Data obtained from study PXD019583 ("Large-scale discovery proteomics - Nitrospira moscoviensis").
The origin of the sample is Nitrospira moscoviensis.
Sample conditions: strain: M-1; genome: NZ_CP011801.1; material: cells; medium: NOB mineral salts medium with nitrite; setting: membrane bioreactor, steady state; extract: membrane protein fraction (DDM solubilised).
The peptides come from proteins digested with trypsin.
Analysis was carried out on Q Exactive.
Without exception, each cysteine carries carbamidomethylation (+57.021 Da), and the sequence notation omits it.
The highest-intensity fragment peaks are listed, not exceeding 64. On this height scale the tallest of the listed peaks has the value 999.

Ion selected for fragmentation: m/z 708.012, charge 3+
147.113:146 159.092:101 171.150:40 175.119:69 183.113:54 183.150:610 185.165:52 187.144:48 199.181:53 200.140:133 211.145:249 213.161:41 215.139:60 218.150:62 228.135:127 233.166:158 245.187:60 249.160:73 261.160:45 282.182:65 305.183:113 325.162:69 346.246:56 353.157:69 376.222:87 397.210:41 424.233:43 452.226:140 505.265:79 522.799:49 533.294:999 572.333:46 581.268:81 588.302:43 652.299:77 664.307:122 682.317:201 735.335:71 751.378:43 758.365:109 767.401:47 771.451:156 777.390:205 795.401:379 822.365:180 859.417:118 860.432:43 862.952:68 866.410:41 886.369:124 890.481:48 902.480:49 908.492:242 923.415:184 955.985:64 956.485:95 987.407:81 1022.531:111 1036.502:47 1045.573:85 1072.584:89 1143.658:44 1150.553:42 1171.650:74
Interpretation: GASHVETLINLTSM(+15.99)M(+15.99)EASAK (confidence 0.99)
Mods: oxidation on M14 and oxidation on M15
Calculated monoisotopic mass: 2121.0082 Da
Matched intensity: 41%
Cleavages seen: 15 of 19
Taxon: Nitrospira moscoviensis
Order not fixed by the main ion series: G1-H4, S13-M14
Peak annotations: 147.113 is y1, 200.140 is y2-H2O, 218.150 is y2, 305.183 is y3, 325.162 is a4, 353.157 is b4, 376.222 is y4, 424.233 is a5, 452.226 is b5, 505.265 is y5, 581.268 is b6, 588.302 is y6-CH4SO, 652.299 is y6, 682.317 is b7, 735.335 is y7-CH4SO, 767.401 is a8, 777.390 is b8-H2O, 795.401 is b8, 822.365 is y8-CH4SO, 886.369 is y8, 890.481 is b9-H2O, 908.492 is b9, 923.415 is y9-CH4SO, 987.407 is y9, 1022.531 is b10, 1036.502 is y10-CH4SO